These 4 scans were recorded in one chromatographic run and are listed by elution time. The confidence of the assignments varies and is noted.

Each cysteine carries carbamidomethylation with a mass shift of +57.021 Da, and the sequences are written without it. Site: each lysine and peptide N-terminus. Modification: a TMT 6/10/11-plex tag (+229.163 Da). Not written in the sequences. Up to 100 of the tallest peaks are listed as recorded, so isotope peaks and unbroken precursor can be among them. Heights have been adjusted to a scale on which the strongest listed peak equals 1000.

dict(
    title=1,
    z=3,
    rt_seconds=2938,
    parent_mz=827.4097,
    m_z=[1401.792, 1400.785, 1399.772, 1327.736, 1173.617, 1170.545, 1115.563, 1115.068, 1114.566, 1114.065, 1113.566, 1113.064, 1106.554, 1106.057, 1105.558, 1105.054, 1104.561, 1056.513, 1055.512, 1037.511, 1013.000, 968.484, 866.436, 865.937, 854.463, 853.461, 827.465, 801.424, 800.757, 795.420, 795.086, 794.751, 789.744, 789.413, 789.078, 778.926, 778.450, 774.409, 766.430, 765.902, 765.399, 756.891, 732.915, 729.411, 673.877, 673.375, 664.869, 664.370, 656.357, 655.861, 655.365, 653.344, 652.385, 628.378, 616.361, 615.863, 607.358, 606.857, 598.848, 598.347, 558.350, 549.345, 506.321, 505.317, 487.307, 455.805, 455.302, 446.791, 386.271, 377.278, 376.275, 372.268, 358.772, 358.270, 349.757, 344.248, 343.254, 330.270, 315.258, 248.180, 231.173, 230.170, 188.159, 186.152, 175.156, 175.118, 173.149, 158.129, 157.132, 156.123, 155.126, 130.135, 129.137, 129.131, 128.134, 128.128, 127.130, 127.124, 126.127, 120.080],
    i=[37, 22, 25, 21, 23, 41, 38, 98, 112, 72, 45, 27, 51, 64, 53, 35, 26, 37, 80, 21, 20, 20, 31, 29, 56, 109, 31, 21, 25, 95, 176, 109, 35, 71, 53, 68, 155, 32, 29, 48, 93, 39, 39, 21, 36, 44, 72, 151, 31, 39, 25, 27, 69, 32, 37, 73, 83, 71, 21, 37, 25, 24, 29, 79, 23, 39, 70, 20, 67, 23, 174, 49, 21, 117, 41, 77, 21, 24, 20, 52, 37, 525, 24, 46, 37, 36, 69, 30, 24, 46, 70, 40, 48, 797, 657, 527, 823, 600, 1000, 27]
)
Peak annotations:
| m/z | ion |
|---|---|
| 376.28 | y1 +K |
| 505.32 | y2 +E |
| 652.39 | y3 +F |
| 766.43 | y4 +N |
| 853.46 | y5 +S |
| 968.48 | y6 +D |
| 1055.51 | y7 +S |
| 1170.55 | y8 +D |
| 386.27 | b1 +R |
| 372.27 | b2++ +K |
| 487.31 | y2-H2O |
| 1037.51 | y7-H2O |
| 455.30 | b4-H3PO4++ |
| 549.35 | b6-H3PO4++ |
| 606.86 | b7-H3PO4++ |
| 1327.74 | b8-H3PO4 |
| 664.37 | b8-H3PO4++ |
| 765.40 | b10-H3PO4++ |
| 865.94 | b12-H3PO4++ |
| 794.75 | parent-H3PO4+++ |
| 120.08 | immonium F |
| 230.17 | intact tag |
| 126.13 | tag reporter |
| 127.12 | tag reporter |
| 127.13 | tag reporter |
| 128.13 | tag reporter |
| 128.13 | tag reporter |
| 129.13 | tag reporter |
| 129.14 | tag reporter |
| 130.14 | tag reporter |
| 231.17 | intact tag isotope |
| 377.28 | y1 isotope |
| 455.81 | b4-H3PO4++ isotope |
| 506.32 | y2 isotope |
| 607.36 | b7-H3PO4++ isotope |
| 664.87 | b8-H3PO4++ isotope |
| 765.90 | b10-H3PO4++ isotope |
| 795.09 | parent-H3PO4+++ isotope |
| 795.42 | parent-H3PO4+++ 2nd isotope |
| 854.46 | y5 isotope |
| 866.44 | b12-H3PO4++ isotope |
| 1056.51 | y7 isotope |
Top hit: RKPS[+79.9663]TSDDSDSNFEK, probability 0.80; RKPSTS[+79.9663]DDSDSNFEK, probability 0.10; none of these, probability 0.10
The site of the modification is ambiguous.
Protein's organism: Homo sapiens

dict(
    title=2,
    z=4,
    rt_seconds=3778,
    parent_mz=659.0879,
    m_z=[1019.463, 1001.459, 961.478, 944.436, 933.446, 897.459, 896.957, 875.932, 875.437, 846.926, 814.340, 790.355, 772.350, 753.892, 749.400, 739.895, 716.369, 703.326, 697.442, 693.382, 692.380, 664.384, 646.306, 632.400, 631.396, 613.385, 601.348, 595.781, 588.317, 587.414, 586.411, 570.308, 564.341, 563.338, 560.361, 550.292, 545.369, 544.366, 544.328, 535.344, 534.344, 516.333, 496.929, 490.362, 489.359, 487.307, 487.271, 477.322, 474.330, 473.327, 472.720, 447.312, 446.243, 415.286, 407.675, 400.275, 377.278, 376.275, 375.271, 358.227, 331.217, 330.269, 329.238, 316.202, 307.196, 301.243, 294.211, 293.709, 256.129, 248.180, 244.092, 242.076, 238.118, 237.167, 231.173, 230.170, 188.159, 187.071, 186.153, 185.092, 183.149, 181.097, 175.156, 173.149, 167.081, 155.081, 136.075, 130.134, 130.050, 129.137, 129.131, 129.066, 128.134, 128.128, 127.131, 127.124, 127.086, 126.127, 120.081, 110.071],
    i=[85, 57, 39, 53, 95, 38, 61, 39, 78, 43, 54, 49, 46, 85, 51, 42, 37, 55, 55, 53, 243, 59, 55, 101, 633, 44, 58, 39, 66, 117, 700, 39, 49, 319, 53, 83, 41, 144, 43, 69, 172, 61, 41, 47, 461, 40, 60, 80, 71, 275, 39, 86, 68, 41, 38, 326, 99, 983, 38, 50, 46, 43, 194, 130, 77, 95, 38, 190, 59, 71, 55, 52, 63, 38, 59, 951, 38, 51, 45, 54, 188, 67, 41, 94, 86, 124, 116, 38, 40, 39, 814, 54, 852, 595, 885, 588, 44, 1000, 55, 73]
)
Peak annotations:
| m/z | ion |
|---|---|
| 376.28 | y1 +K |
| 489.36 | y2 +L |
| 586.41 | y3 +P |
| 293.71 | y3++ |
| 358.23 | y4++ +E |
| 329.24 | b1 +V |
| 400.28 | b2 +A |
| 563.34 | b3 +Y |
| 692.38 | b4 +E |
| 749.40 | b5 +G |
| 697.44 | y4-H2O |
| 933.45 | b7-H3PO4 |
| 753.89 | b10-H3PO4++ |
| 846.93 | b12-H3PO4++ |
| 875.44 | b13-H3PO4++ |
| 301.24 | a1 |
| 664.38 | a4 |
| 129.07 | int(GA) |
| 187.07 | int(EG) |
| 244.09 | int(GEG) |
| 415.29 | int(KG) |
| 487.31 | int(EK) |
| 544.33 | int(EKG) |
| 601.35 | int(KGEG) |
| 136.08 | immonium Y |
| 230.17 | intact tag |
| 126.13 | tag reporter |
| 127.12 | tag reporter |
| 127.13 | tag reporter |
| 128.13 | tag reporter |
| 128.13 | tag reporter |
| 129.13 | tag reporter |
| 129.14 | tag reporter |
| 130.13 | tag reporter |
| 231.17 | intact tag isotope |
| 294.21 | y3++ isotope |
| 377.28 | y1 isotope |
| 490.36 | y2 isotope |
| 564.34 | b3 isotope |
| 587.41 | y3 isotope |
| 693.38 | b4 isotope |
| 875.93 | b13-H3PO4++ isotope |
Top hit: VAYEGS[+79.9663]DSEKGEGAEPLK, probability 0.70; VAYEGSDS[+79.9663]EKGEGAEPLK, probability 0.30
The site of the modification is ambiguous.
Protein's organism: Homo sapiens

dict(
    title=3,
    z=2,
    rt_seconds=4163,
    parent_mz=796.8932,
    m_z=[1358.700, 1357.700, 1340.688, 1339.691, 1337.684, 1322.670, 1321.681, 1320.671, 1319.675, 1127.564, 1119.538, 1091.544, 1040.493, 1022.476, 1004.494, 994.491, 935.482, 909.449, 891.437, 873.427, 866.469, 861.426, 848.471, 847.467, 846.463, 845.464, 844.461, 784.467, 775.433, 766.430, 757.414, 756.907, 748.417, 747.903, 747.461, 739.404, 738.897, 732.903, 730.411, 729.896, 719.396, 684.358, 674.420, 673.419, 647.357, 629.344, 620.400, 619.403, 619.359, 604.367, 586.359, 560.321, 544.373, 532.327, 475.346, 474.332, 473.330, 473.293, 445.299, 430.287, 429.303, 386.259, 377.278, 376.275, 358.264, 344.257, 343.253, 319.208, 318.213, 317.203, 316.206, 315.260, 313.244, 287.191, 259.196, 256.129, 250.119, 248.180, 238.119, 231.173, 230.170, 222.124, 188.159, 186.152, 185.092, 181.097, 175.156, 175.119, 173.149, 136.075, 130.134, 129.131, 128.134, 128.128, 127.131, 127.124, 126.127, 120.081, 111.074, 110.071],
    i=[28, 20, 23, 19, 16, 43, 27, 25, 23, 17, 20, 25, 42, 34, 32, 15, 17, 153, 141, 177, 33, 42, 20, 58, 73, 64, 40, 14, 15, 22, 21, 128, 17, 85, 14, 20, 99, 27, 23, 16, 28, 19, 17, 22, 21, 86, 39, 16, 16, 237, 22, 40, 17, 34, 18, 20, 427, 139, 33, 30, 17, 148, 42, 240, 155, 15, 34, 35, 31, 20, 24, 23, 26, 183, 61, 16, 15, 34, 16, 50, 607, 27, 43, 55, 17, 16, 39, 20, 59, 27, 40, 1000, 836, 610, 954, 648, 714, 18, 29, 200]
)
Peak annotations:
| m/z | ion |
|---|---|
| 376.28 | y1 +K |
| 473.33 | y2 +P |
| 604.37 | y3 +M |
| 719.40 | y4 +D |
| 866.47 | y5 +F |
| 287.19 | b1 +G |
| 386.26 | b2 +V |
| 473.29 | b3 +S |
| 560.32 | b4 +S |
| 586.36 | y3-H2O |
| 935.48 | y6-H3PO4 |
| 629.34 | b5-H3PO4 |
| 891.44 | b7-H3PO4 |
| 1022.48 | b8-H3PO4 |
| 1119.54 | b9-H3PO4 |
| 259.20 | a1 |
| 358.26 | a2 |
| 445.30 | a3 |
| 532.33 | a4 |
| 747.90 | parent-H3PO4++ |
| 120.08 | immonium F |
| 230.17 | intact tag |
| 126.13 | tag reporter |
| 127.12 | tag reporter |
| 127.13 | tag reporter |
| 128.13 | tag reporter |
| 128.13 | tag reporter |
| 129.13 | tag reporter |
| 130.13 | tag reporter |
| 231.17 | intact tag isotope |
| 377.28 | y1 isotope |
| 474.33 | y2 isotope |
Top hit: GVSSS[+79.9663]FDMPK, probability 0.95
Protein's organism: Homo sapiens
Residues the ladder does not order: none

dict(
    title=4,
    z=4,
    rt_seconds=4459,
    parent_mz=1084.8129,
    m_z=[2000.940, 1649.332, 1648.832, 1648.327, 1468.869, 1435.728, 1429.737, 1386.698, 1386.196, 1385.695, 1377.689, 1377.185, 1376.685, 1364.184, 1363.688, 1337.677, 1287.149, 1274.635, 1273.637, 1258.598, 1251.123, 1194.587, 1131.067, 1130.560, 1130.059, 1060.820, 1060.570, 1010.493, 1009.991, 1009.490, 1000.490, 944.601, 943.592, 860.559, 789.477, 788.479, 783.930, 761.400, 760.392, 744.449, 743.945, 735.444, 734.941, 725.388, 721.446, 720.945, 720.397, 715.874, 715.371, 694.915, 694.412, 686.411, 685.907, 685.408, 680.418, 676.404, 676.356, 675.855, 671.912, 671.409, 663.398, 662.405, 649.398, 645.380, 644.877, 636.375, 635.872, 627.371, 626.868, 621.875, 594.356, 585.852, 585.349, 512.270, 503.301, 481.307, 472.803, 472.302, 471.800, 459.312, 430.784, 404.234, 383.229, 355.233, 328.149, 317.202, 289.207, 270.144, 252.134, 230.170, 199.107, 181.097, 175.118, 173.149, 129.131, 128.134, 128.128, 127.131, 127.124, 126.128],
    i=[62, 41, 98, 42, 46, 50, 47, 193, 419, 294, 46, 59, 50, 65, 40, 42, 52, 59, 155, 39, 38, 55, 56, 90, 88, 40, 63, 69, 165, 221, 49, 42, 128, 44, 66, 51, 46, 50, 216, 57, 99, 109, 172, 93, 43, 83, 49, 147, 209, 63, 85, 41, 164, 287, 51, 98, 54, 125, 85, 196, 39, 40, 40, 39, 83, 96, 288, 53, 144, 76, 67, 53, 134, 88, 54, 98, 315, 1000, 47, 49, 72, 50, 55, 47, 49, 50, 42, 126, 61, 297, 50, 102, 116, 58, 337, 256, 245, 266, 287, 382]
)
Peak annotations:
| m/z | ion |
|---|---|
| 175.12 | y1 +R |
| 760.39 | y7 |
| 1273.64 | y12 |
| 1429.74 | y13 +R |
| 715.37 | y13++ |
| 1009.49 | y19++ |
| 1130.06 | y21++ +LQ |
| 1194.59 | y22++ +E |
| 1251.12 | y23++ +L |
| 1385.70 | y26++ +PTA |
| 1648.33 | y31++ |
| 317.20 | b1 +S |
| 404.23 | b2 +S |
| 503.30 | b3 +V |
| 860.56 | b4 +K |
| 430.78 | b4++ |
| 783.93 | b10++ |
| 2000.94 | y19-NH3 |
| 1000.49 | y19-H2O++ |
| 1376.69 | y26-H2O++ |
| 943.59 | b5-H3PO4 |
| 472.30 | b5-H3PO4++ |
| 585.35 | b7-H3PO4++ |
| 635.87 | b8-H3PO4++ |
| 675.86 | b8-H2O++ |
| 685.41 | b9-H3PO4++ |
| 725.39 | b9-H2O++ |
| 1468.87 | b10-H3PO4 |
| 734.94 | b10-H3PO4++ |
| 289.21 | a1 |
| 181.10 | int(PT-H2O) |
| 199.11 | int(PT) |
| 252.13 | int(PTA-H2O) |
| 270.14 | int(PTA) |
| 328.15 | int(PET) |
| 383.23 | int(PTAL) |
| 512.27 | int(PTALE) |
| 230.17 | intact tag |
| 126.13 | tag reporter |
| 127.12 | tag reporter |
| 127.13 | tag reporter |
| 128.13 | tag reporter |
| 128.13 | tag reporter |
| 129.13 | tag reporter |
| 472.80 | b5-H3PO4++ isotope |
| 585.85 | b7-H3PO4++ isotope |
| 636.38 | b8-H3PO4++ isotope |
| 676.36 | b8-H2O++ isotope |
| 685.91 | b9-H3PO4++ isotope |
| 686.41 | b9-H3PO4++ 2nd isotope |
| 715.87 | y13++ isotope |
| 735.44 | b10-H3PO4++ isotope |
| 761.40 | y7 isotope |
| 944.60 | b5-H3PO4 isotope |
| 1009.99 | y19++ isotope |
| 1010.49 | y19++ 2nd isotope |
| 1130.56 | y21++ isotope |
| 1131.07 | y21++ 2nd isotope |
| 1274.64 | y12 isotope |
| 1377.19 | y26-H2O++ isotope |
| 1377.69 | y26-H2O++ 2nd isotope |
| 1386.20 | y26++ isotope |
| 1386.70 | y26++ 2nd isotope |
| 1648.83 | y31++ isotope |
| 1649.33 | y31++ 2nd isotope |
Top hit: SSVKT[+79.9663]PETVVPTALELQPSTSTDRPVTSEPTSQATR, probability 0.95
Protein's organism: Homo sapiens
Residues the ladder does not order: P6-V10, P11-A13, L16-Q17, P18-D23, P25-E29, P30-T35

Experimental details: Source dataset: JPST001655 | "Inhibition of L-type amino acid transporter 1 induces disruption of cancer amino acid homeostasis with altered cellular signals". Source organism: Homo sapiens. Phosphoproteomics of three human biliary tract cancer cell lines treated briefly with the LAT1 inhibitor JPH203 versus untreated controls. Cells were treated for 15 or 30 minutes to find immediate phosphorylation signaling changes. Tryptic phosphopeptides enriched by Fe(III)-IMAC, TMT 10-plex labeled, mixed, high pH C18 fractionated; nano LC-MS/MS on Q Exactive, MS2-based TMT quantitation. Sample details: material: biliary tract cancer cells; strain: KKU-100; time: 15 min; extract: Fe(III)-IMAC phosphopeptide enrichment. Enzyme used for proteolysis: trypsin. Note that the instrument was Q Exactive.